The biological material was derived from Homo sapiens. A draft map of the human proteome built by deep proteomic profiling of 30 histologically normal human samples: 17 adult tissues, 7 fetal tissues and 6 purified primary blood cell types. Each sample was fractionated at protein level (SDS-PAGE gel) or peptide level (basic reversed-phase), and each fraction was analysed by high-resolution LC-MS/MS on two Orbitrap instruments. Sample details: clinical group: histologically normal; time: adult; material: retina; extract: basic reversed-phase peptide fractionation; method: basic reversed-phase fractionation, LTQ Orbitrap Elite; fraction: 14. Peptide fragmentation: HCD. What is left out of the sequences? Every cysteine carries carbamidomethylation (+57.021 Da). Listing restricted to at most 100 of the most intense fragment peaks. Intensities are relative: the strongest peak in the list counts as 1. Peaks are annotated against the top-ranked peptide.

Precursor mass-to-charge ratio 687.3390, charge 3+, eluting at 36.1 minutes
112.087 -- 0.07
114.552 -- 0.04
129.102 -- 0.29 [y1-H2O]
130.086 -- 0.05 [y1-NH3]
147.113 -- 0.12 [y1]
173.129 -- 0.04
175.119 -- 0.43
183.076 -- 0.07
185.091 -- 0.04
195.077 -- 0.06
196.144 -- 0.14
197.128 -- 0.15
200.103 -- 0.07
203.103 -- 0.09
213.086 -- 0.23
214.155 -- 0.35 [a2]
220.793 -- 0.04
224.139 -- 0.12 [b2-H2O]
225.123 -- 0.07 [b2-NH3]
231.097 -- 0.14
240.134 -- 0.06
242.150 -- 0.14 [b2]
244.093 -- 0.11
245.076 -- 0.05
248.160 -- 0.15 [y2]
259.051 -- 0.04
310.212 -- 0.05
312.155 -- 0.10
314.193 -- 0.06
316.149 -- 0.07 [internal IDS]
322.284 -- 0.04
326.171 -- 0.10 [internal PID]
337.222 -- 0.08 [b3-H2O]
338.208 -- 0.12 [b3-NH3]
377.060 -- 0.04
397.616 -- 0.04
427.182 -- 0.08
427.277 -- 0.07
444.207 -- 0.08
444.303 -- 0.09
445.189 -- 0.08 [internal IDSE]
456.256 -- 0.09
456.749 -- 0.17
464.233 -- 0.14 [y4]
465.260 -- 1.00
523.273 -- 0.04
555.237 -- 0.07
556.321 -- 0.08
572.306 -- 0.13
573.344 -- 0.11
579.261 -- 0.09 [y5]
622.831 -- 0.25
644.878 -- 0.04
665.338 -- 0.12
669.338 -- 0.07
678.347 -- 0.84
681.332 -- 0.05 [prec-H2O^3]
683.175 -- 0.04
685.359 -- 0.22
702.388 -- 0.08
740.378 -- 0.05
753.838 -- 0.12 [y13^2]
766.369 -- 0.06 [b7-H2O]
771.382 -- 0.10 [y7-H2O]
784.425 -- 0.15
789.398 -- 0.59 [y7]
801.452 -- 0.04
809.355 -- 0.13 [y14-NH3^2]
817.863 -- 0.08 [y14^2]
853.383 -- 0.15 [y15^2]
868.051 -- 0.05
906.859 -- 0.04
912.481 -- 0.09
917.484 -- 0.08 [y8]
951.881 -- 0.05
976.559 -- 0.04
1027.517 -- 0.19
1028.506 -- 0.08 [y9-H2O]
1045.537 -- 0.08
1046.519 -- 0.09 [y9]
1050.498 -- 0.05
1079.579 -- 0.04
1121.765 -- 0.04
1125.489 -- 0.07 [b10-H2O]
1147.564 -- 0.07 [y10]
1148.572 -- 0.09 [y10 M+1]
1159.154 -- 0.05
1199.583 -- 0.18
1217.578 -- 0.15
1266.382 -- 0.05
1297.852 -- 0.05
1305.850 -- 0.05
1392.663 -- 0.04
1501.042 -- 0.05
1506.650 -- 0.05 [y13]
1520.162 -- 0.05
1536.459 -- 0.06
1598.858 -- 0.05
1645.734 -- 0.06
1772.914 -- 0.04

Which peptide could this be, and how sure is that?
QLIAQDN(deam)ETEKPIDSETK
Match probability: 95%

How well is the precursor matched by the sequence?
The calculated m/z comes out at 687.3392, for an error of -0.3 ppm.

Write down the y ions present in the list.
y1, y2, y4, y5, y7, y8, y9, y10, y13, y14 and y15.